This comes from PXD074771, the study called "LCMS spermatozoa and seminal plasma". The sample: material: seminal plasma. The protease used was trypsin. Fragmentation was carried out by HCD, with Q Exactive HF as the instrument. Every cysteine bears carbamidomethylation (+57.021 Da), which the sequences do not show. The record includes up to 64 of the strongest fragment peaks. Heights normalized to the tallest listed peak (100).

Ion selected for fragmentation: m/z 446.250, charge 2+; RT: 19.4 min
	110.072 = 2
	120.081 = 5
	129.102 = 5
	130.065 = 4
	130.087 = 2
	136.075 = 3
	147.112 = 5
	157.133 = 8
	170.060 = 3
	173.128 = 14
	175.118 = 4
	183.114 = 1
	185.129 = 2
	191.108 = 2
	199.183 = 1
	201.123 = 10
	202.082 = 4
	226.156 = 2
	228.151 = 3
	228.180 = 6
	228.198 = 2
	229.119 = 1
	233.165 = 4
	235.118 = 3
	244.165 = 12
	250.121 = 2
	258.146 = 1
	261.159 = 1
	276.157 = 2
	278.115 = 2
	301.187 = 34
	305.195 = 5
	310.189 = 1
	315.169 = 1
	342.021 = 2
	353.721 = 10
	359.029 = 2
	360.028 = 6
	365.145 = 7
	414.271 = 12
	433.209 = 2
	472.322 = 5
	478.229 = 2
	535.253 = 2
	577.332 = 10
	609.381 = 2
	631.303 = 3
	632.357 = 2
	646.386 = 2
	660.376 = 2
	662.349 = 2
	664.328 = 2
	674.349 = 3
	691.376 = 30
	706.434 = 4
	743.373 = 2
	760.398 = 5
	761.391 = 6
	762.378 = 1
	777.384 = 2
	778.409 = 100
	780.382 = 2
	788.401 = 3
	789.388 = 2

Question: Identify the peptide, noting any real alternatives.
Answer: {"ISNYIGPK": 0.99}

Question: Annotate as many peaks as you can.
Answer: {"y1-18": 129.102, "y1-17": 130.087, "immonium Y": 136.075, "y1": 147.112, "a2": 173.128, "b2-18": 183.114, "b2": 201.123, "int SN": 202.082, "y2-18": 226.156, "y2": 244.165, "int NY-28": 250.121, "int NY": 278.115, "y3": 301.187, "b3": 315.169, "int SNY": 365.145, "y4": 414.271, "b4": 478.229, "y5": 577.332, "b6-17": 631.303, "y6-17": 674.349, "y6": 691.376, "y7-18": 760.398, "y7": 778.409}

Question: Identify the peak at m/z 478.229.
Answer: Ion b4 is the peak at m/z 478.229: the first 4 residues (ISNY), charge 1+.